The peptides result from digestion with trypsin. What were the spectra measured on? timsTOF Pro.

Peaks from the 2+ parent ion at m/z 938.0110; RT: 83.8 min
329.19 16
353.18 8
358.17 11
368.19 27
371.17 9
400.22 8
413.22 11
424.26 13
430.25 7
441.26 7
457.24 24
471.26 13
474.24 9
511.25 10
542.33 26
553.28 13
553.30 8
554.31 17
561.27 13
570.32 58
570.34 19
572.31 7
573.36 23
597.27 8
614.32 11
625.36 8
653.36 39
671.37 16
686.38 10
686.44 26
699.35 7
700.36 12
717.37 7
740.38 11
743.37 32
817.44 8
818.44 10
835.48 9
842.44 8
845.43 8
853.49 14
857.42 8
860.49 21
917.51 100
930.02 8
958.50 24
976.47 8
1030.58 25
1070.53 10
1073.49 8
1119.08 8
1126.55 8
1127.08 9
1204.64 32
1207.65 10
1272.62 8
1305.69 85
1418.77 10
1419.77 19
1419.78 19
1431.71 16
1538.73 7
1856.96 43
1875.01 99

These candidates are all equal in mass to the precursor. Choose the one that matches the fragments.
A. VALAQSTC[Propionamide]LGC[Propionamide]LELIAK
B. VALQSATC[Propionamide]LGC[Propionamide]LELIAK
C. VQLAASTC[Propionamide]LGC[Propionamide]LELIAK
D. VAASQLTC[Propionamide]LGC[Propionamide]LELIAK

D

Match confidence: almost certain
Fragment matches: {"b4": 329.19, "AASQ internal": 358.17, "ASQL internal": 400.22, "b5": 457.24, "a6": 542.33, "b6-NH3": 553.30, "b6": 570.32, "y5": 573.36, "y11 2+": 653.36, "b7": 671.37, "y6": 686.44, "y14 2+": 817.44, "b8": 845.43, "y7": 860.49, "y8": 917.51, "b9": 958.50, "y9": 1030.58, "y10": 1204.64, "y11": 1305.69, "y12": 1418.77, "b13": 1431.71, "prec": 1875.01}